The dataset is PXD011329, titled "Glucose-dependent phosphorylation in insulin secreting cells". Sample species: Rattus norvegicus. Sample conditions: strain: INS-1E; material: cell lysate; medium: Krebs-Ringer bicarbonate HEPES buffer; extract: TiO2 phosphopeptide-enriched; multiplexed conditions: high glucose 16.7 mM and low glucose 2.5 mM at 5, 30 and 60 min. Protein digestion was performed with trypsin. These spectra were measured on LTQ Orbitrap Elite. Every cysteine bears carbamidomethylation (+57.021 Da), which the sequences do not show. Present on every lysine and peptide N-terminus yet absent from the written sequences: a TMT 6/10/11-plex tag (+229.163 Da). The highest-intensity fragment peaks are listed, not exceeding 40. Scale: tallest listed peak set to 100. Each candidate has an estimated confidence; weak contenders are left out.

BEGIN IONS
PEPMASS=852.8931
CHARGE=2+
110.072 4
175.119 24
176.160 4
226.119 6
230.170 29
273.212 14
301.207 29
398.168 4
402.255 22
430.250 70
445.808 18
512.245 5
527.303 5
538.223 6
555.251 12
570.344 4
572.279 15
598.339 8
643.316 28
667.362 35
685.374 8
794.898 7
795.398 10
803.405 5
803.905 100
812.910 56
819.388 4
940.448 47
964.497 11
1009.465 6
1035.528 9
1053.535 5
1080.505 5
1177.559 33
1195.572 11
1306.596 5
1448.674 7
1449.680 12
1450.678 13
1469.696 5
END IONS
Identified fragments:
175.119	y1
572.279	y5
643.316	y6
940.448	y9
301.207	b1
430.250	b2
527.303	b3
598.339	b4
555.251	y5-17
1009.465	y10-98
1080.505	y11-98
1177.559	y12-98
1306.596	y13-98
667.362	b5-98
964.497	b8-98
1035.528	b9-98
273.212	a1
402.255	a2
570.344	a4
803.905	precursor-98^2
226.119	internal PQ
398.168	internal PQGD
230.170	cleaved tag
Proposed peptides: {"AEPAS[Phospho]PAEAPQGDR": "confident, 99%"}
Error: -0.1 ppm; Explained intensity: 74%; Bond coverage: 8 of 13; Protein's organism: Rattus norvegicus; Observed mass: 1703.772 Da; Stretches of unproven order: P6-E8, P10-D13